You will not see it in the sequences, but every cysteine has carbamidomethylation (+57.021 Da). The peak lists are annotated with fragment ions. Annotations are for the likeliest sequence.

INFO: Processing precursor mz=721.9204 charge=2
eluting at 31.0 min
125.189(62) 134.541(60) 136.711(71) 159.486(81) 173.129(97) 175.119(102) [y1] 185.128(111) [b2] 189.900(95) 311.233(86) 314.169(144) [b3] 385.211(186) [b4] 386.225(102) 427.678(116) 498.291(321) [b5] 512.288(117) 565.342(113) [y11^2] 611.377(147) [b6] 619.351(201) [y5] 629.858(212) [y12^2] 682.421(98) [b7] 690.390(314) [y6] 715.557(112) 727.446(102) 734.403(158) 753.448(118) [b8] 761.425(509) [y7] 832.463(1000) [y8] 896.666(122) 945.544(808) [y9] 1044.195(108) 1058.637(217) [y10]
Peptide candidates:
- LAEALLAAATNTKR (firm, 99%)
Modified residues: none
Elemental formula: C62H111N19O20
Backbone bonds with an ion: 9 of 13
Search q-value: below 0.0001
Source protein: Recombination protein RecR (recR, A0A0D8FTF8)
Residues: 42-55
Organism: Ferrimicrobium acidiphilum
Residues the ladder does not order: L1-A2, T10-K13

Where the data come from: The biological source of the sample is Ferrimicrobium acidiphilum DSM 19497. Sample details: strain: DSM 19497; material: cells. Peptides were generated by digestion with trypsin. The mass spectrometer used was Orbitrap Fusion, with HCD as the fragmentation method.